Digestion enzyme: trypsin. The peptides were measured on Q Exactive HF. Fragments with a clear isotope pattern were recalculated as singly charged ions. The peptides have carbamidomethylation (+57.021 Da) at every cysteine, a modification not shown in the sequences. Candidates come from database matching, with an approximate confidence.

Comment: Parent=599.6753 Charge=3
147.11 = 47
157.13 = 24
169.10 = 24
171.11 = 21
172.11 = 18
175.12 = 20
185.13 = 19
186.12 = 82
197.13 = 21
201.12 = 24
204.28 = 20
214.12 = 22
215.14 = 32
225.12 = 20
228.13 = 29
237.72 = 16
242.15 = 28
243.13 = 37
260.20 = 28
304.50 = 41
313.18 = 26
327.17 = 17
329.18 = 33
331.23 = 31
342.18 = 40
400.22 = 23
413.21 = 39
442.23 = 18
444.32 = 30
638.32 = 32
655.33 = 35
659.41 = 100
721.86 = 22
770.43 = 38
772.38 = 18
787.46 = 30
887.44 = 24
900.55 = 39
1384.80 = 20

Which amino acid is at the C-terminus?
Lysine, written K.

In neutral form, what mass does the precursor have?
1796.004 Da, where the mass equals 3 times (m/z − 1.00728).

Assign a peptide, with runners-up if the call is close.
NVQALEIELQSQLALK, probability 99%

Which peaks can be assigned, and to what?
mz,ion
659.41,y6
186.12,a2
147.11,y1
342.18,b3
413.21,b4
900.55,y8
770.43,y7-NH3
243.13,internal-LE
655.33,b6
329.18,internal-LQS
215.14,internal-LE-CO
638.32,b6-NH3
331.23,y3
444.32,y4
787.46,y7
228.13,internal-VQ
242.15,internal-LQ
260.20,y2
313.18,internal-QAL
157.13,internal-AL-CO
400.22,internal-SQLA
214.12,b2
225.12,internal-LE-H2O
1384.80,y12
185.13,internal-AL
442.23,internal-QALE